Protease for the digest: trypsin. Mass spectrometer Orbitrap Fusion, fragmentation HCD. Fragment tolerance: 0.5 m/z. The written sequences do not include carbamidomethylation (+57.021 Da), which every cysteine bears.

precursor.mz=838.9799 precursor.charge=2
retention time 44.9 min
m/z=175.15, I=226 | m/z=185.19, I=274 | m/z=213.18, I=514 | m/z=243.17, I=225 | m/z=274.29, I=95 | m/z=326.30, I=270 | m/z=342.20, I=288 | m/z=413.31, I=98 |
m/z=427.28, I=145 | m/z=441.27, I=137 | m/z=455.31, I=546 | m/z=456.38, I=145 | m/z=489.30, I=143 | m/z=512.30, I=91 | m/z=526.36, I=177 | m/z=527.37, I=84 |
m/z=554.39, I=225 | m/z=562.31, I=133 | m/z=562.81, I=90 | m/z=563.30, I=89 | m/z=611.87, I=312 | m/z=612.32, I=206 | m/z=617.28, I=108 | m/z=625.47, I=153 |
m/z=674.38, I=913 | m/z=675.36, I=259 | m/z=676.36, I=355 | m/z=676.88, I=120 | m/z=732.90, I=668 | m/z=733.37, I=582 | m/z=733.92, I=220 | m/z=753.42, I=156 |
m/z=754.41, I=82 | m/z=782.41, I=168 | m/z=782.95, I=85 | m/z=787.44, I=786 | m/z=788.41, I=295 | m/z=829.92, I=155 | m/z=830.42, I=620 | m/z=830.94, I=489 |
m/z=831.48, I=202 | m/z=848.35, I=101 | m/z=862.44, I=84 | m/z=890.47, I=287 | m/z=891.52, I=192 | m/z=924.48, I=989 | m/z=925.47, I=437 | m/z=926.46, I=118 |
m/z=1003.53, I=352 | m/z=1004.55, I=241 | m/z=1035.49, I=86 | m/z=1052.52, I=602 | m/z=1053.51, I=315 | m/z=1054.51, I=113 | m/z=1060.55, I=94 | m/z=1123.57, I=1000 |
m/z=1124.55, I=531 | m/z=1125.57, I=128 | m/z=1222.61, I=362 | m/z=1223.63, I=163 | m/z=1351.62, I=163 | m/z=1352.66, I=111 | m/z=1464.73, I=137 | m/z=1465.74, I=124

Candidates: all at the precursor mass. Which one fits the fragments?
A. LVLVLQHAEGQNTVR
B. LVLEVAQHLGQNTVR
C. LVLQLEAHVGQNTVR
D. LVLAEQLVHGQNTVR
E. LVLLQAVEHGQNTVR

B; LVLEVAQHLGQNTVR.

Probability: 0.99
Peak assignments:
mz,ion
175.15,y(1) +R
274.29,y(2) +V
489.30,y(4) +NT
617.28,y(5) +Q
674.38,y(6) +G
787.44,y(7) +L
924.48,y(8) +H
1052.52,y(9) +Q
1123.57,y(10) +A
562.31,y(10)++
1222.61,y(11) +V
611.87,y(11)++
1351.62,y(12) +E
676.36,y(12)++
1464.73,y(13) +L
732.90,y(13)++
782.41,y(14)++ +V
213.18,b(2) +LV
326.30,b(3) +L
455.31,b(4) +E
554.39,b(5) +V
625.47,b(6) +A
753.42,b(7) +Q
890.47,b(8) +H
1003.53,b(9) +L
1060.55,b(10) +G
1035.49,y(9)-NH3
185.19,a(2)
427.28,a(4)
526.36,a(5)
830.42,precursor-H2O++
830.94,precursor-NH3++
456.38,b(4) iso1
675.36,y(6) iso1
754.41,b(7) iso1
788.41,y(7) iso1
891.52,b(8) iso1
925.47,y(8) iso1
1004.55,b(9) iso1
1053.51,y(9) iso1
1124.55,y(10) iso1
1223.63,y(11) iso1
1352.66,y(12) iso1
1465.74,y(13) iso1